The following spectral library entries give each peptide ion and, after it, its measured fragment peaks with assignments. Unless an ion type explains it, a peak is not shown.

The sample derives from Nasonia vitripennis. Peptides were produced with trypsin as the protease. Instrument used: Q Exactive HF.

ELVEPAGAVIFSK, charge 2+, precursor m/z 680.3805
102.055=88 a1,120.081=99 imm(F),129.102=193 y1-H2O,130.086=37 y1-NH3
147.112=64 y1,169.097=42 PA internal,185.165=38 LV-CO internal,199.107=65 EP-CO internal
201.123=99 VE-CO internal,213.159=52 LV internal,215.139=497 a2,225.123=101 b2-H2O
226.120=21 PAG internal,227.102=141 EP internal,229.118=210 VE internal,234.145=61 y2
243.133=639 b2,297.155=65 PAGA internal,324.191=205 b3-H2O,342.201=188 b3
381.213=109 y3,396.224=157 PAGAV internal,445.260=304 y9²⁺,471.244=53 b4
494.297=172 y4,509.309=114 PAGAVI internal,593.366=102 y5,721.424=162 y7
792.459=136 y8,889.513=1000 y9,1000.547=91 y10-H2O,1018.552=233 y10
1117.619=111 y11
Assignment confidence: 0.99

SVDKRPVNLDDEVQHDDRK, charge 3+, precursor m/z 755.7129
159.112=493 a2,197.128=137 PV internal,303.214=556 y2,335.665=402 y5²⁺
391.187=169 y6-NH3²⁺,418.240=393 y3,449.229=183 y7²⁺,513.753=196 y8²⁺
533.266=468 y4,571.263=515 y9²⁺,655.337=1000 y16³⁺,670.326=834 y5
684.836=236 b12²⁺,734.377=169 b13²⁺,749.706=481 prec-H2O³⁺,750.039=736 prec-NH3³⁺
798.391=983 y6,897.445=546 y7,924.446=225 b16²⁺,981.954=241 b17²⁺
1124.606=211 b10,1239.633=206 b11,1256.538=139 y10,1368.665=138 b12
Assignment confidence: 0.99

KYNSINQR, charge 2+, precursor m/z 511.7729
84.081=1000 imm(K-NH3),86.097=204 imm(L/I),136.076=390 imm(Y),175.118=183 y1
503.257=105 prec-NH3²⁺,617.334=70 y5,731.378=433 y6,894.442=390 y7
Assignment confidence: 0.99

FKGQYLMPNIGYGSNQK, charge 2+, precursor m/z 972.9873
136.076=51 imm(Y),147.113=64 y1,186.089=36 GQ internal,258.145=26 y2-NH3
276.170=155 b2,333.191=27 b3,349.149=134 GQY internal,389.212=24 y3
461.250=27 b4,462.235=92 GQYL internal,476.246=28 y4,533.267=166 y5
596.321=25 a5,607.284=24 b5-NH3,624.313=86 b5,696.334=117 y6
753.350=296 y7,850.425=24 b7-H2O,851.416=58 b7-NH3,866.429=80 y8
868.436=300 b7,899.450=53 y16²⁺,980.472=53 y9,1059.524=28 y10-H2O
1060.503=165 y10-NH3,1077.532=1000 y10,1191.545=51 y11-NH3,1208.572=278 y11
1321.661=185 y12,1484.717=133 y13,1669.806=136 y15
Assignment confidence: 0.99

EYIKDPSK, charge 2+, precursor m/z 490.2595
70.066=141 imm(P),84.045=58 imm(E-H2O),84.081=467 imm(K-NH3),86.097=469 imm(L/I)
102.055=71 a1,129.102=967 y1-H2O,130.086=219 y1-NH3,136.076=138 imm(Y)
147.113=523 y1,157.097=31 PS-CO internal,185.092=77 PS internal,216.133=84 y2-H2O
234.145=203 y2,244.129=77 KD internal,265.118=363 a2,293.112=182 b2
313.186=89 y3-H2O,331.197=1000 y3,425.734=37 y7²⁺,446.221=122 y4
481.253=255 prec-H2O²⁺,574.318=193 y5,631.310=354 b5-H2O,649.321=161 b5
687.401=186 y6
Assignment confidence: 0.99